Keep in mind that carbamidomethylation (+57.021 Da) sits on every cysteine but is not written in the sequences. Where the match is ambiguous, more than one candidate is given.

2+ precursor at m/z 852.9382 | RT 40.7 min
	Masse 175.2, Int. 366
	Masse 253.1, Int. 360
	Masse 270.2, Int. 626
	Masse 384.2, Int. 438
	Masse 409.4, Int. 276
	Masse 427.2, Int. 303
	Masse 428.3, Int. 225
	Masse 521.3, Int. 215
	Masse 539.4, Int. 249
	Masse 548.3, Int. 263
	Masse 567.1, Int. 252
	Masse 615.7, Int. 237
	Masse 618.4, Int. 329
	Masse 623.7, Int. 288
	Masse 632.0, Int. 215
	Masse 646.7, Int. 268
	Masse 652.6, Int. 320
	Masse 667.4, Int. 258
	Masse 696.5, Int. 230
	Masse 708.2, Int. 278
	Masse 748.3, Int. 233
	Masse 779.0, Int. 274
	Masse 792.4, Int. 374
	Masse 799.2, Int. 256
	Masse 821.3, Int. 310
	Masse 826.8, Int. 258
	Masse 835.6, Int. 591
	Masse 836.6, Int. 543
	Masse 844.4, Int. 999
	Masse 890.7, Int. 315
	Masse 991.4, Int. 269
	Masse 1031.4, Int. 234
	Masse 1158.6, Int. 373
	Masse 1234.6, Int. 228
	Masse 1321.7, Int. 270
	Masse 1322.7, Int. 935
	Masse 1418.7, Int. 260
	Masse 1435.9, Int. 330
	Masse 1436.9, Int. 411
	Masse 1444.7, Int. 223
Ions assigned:
  175.2 y1 +R
  1321.7 y12
  270.2 b2 +IR
  384.2 b3 +N
  696.5 b6 +PNT
  1158.6 b10
  1418.7 y13-NH3
  253.1 b2-NH3
  844.4 parent-H2O++
Ranking:
  IRNPNTGEFESVVSR - 0.90
Chemical formula: C72H117N23O25 | Calculated monoisotopic mass: 1703.8591 Da | Error: +1.6 ppm | Share of listed intensity explained: 29% | Bonds covered: 5 of 14 | Measured neutral mass: 1703.862 Da | Order taken from the database: I1-R2, P4-T6, G7-E10, S11-S14

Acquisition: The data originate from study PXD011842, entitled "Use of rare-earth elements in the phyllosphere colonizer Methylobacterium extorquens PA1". The sample was sourced from Methylorubrum extorquens PA1. Conditions of this sample: strain: PA1; material: bacterial cells; setting: in planta (Arabidopsis thaliana phyllosphere). The peptides result from digestion with trypsin. Instrument: Orbitrap Fusion; fragmentation: HCD. Fragments were measured at unit resolution, so match them within 0.5 m/z.